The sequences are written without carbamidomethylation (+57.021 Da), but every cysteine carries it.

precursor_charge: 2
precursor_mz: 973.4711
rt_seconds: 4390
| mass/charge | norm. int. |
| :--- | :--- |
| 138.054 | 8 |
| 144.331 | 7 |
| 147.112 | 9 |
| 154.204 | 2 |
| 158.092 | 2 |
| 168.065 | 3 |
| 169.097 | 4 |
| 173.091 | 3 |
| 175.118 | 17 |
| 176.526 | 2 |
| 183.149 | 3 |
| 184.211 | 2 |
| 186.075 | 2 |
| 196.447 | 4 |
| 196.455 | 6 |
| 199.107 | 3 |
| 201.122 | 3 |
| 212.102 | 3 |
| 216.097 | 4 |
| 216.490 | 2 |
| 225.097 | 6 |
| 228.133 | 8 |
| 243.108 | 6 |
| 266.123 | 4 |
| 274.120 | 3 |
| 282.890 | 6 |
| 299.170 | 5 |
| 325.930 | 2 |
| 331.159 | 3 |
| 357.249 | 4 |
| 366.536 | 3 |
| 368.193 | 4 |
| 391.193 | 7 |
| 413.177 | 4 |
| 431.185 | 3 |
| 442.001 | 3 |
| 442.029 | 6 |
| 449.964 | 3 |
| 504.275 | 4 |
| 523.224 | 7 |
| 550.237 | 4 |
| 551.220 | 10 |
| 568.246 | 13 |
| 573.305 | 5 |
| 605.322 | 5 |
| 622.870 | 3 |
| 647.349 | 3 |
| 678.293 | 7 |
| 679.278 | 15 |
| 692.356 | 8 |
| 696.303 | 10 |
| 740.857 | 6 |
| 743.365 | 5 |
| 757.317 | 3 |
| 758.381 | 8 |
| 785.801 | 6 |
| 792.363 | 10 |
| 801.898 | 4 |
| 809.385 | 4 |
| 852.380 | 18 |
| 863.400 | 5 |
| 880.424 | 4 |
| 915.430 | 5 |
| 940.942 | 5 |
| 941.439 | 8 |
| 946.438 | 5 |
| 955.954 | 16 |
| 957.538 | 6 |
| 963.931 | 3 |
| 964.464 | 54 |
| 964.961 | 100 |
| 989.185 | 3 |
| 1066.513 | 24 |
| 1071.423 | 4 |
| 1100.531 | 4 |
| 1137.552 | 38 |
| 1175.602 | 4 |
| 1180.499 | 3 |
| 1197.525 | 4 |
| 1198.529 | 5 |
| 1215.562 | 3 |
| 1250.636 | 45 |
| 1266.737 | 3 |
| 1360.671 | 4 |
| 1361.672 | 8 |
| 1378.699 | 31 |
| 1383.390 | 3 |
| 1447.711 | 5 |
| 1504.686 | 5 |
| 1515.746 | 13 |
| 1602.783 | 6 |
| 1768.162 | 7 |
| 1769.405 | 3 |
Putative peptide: QNTSHQLATLCSTLSER
Estimated probability: 0.99
Modified residues: only the fixed ones
Molecular formula: C78H132N26O30S
Precursor error: -2.4 ppm
Share of listed intensity explained: 67%
Cleavages seen: 13 of 16
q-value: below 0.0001
Species: Sparus aurata
Neutral mass: 1944.928 Da
Peak assignments:
158.09: y(1)-NH3
173.09: int. AT
175.12: y(1)
201.12: int. LS
216.10: int. NT
225.10: b(2)-H2O
243.11: b(2)
266.12: int. HQ
274.12: int. LC
391.19: y(3)
413.18: b(4)-H2O
431.19: b(4)
504.28: y(4)
550.24: b(5)-H2O
551.22: b(5)-NH3
568.25: b(5)
605.32: y(5)
678.29: b(6)-H2O
679.28: b(6)-NH3
692.36: y(6)
696.30: b(6)
758.38: y(13)++
792.36: b(7)-NH3
801.90: y(14)++
809.39: b(7)
852.38: y(7)
863.40: b(8)-NH3
880.42: b(8)
964.46: parent-H2O++
964.96: parent-NH3++
1066.51: y(9)
1137.55: y(10)
1250.64: y(11)
1360.67: y(12)-H2O
1361.67: y(12)-NH3
1378.70: y(12)
1515.75: y(13)
1602.78: y(14)

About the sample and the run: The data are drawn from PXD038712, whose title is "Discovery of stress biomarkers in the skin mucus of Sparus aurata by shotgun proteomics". Species of origin: Sparus aurata. Gilthead seabream were exposed to mild and more intense levels of different stressors (overcrowding, repeated net-handling, hypoxia) in triplicate tanks, with four fish per tank sampled. Skin mucus proteomes were profiled by shotgun proteomics to find minimally invasive stress biomarkers and stress-related pathway changes. Sample details: material: skin mucus; treatment: hypoxia. Peptides were generated by digestion with trypsin. For these measurements the instrument was Q Exactive.